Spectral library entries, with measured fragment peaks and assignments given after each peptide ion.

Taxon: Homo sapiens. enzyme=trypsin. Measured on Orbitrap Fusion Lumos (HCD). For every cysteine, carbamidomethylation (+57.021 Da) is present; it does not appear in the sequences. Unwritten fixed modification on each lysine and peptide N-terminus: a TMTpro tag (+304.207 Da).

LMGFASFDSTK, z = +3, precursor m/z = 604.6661
120.081|999(immonium F) 120.084|12 136.076|19 143.082|11 159.076|18(AS internal) 159.092|84 167.081|10 171.076|22 175.071|14(DS-CO internal) 177.102|36
178.404|207 178.411|239 189.102|14 191.118|14 203.066|25(DS internal) 207.112|264(SF-CO internal) 217.097|38(SF-H2O internal) 230.170|59 232.176|15 233.180|24
235.107|78(SF internal) 258.108|14 260.139|19 263.102|90(FD internal) 267.682|26(y2-H2O++) 274.118|12 276.688|22(y2++) 286.103|12 288.134|51 302.113|16
302.193|40 303.684|25 305.214|75(whole tag) 311.198|17(y3-H2O++) 332.124|22(SFD-H2O internal) 350.134|103(SFD internal) 358.106|12 359.706|15 368.712|25(y4-H2O++) 377.218|20
388.288|37 390.303|57(a1+) 403.160|12 412.736|19 418.298|231(b1+) 421.171|24(ASFD internal) 438.242|14 447.247|26 450.317|23 451.320|589(y1+)
456.252|19 499.738|13 506.784|21 508.341|47 516.191|40 517.193|41 534.357|35(y2-H2O+) 544.185|15 549.339|184(b2+) 552.367|299(y2+)
562.352|14 564.403|83 565.362|57 573.272|34 578.296|14 588.404|28 606.360|743(b3+) 621.388|33(y3-H2O+) 634.337|31 638.395|16
639.399|393(y3+) 663.471|15 687.472|84 718.405|39 725.392|17 725.434|175(a4+) 736.415|82(y4-H2O+) 747.420|24 752.427|28 753.428|642(b4+)
796.469|43(a5+) 800.556|24 812.426|14 823.462|12 824.465|367(b5+) 829.481|11 865.471|11 871.591|14 876.462|67 883.498|45(a6+)
893.486|322(b6-H2O+) 901.494|48(y5+) 911.496|258(b6+) 970.514|18(y6-H2O+) 988.526|36(y6+) 1023.529|15 1024.532|27 1040.554|14(b7-H2O+) 1173.591|32(b8+) 1821.378|20
Confidence: very strong

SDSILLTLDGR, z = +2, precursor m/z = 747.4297
148.189|19 148.300|23 148.635|11 148.746|12 148.858|17 148.969|11 157.108|11(y1-H2O+) 158.092|52(y1-NH3+) 172.108|12 175.119|72(y1+)
178.406|362 178.412|50 178.415|13 187.144|13 199.782|11 215.114|32(y2-NH3+) 230.170|56 232.140|999(y2+) 232.177|13 233.137|18
233.180|26 305.215|29(whole tag) 310.212|15 312.131|14 330.141|44(y3-NH3+) 330.165|11(TLD internal) 347.167|34(y3+) 364.251|13(a1+) 392.246|32(b1+) 410.741|22
425.214|11 443.225|16(y4-NH3+) 460.251|24(y4+) 507.274|132(b2+) 517.806|11 518.308|18 544.272|13(y5-NH3+) 561.299|45(y5+) 594.306|79(b3+) 674.383|33(y6+)
679.395|39(a4+) 689.378|10(b4-H2O+) 707.390|179(b4+) 725.917|50 732.926|16 738.925|149 787.468|20(y7+) 788.470|35 792.479|12(a5+) 793.480|12
820.474|147(b5+) 821.477|194 901.554|32 929.523|16 933.558|74(b6+) 934.561|111 944.559|17 970.573|19 987.583|148(y9+) 988.585|409
1016.595|26(b7-H2O+) 1017.598|43 1034.604|20(b7+) 1035.609|42 1102.601|31(y10+) 1103.611|63 1106.593|11 1108.601|15 1130.684|16 1148.693|14
1189.640|11 1190.645|54 1244.654|12 1245.709|16 1261.684|18 1262.690|56 1263.718|168 1264.703|21 1265.689|83 1289.695|12
1293.697|11 1295.706|13 1303.708|11 1315.701|60 1316.693|128 1319.705|43 1320.711|63 1321.712|75 1322.712|110 1332.718|172
1333.716|613 1334.716|680 1335.595|12 1337.726|397 1338.730|459 1339.734|552 1361.712|26 1362.711|27 1363.712|43 1366.726|40
Confidence: very strong

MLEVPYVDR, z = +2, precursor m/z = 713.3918
110.071|137 116.071|16 140.514|28 140.625|28 140.736|13 140.959|15 141.071|14 141.182|20 141.186|13 141.294|15
158.092|44(y1-NH3+) 159.092|43 175.119|583(y1+) 175.125|14 178.405|394 178.412|88 179.170|13 225.098|20 230.170|78 233.128|88
233.180|39 253.093|15 261.123|85 273.119|46(y2-NH3+) 290.146|43(y2+) 305.214|71(whole tag) 360.191|47(VPY internal) 372.188|41(y3-NH3+) 389.214|22(y3+) 392.244|13
408.260|54(a1+) 436.255|214(b1+) 451.320|90 475.218|74(PYVD internal) 492.245|21 505.332|19 521.343|13(a2+) 535.251|20(y4-NH3+) 549.339|103(b2+) 550.389|67
589.297|40 606.377|20 616.314|20 617.314|24 621.425|117 622.331|18 632.303|148(y5-NH3+) 649.330|255(y5+) 650.387|36(a3+) 677.378|13
678.381|479(b3+) 687.833|21 688.333|36 701.832|24 702.333|30 720.419|14 721.426|16 731.371|18(y6-NH3+) 734.509|33 748.397|353(y6+)
749.455|59(a4+) 758.872|16 777.393|13 777.449|489(b4+) 777.506|13 794.894|19 835.447|84 877.440|76(y7+) 929.550|15 989.003|13
990.523|191(y8+) 1009.569|19(a6+) 1022.523|23 1037.564|81(b6+) 1090.521|21 1091.524|34 1094.531|13 1121.563|77 1151.573|25 1175.575|25
1178.583|26 1193.598|68 1196.607|102 1246.615|46 1247.608|112 1250.621|36 1251.644|73 1252.628|53 1253.627|64 1263.637|254
1264.635|862 1265.633|999 1268.645|470 1269.648|560 1270.652|605 1291.632|24 1292.631|40 1293.628|47 1294.630|54 1297.642|45
Confidence: very strong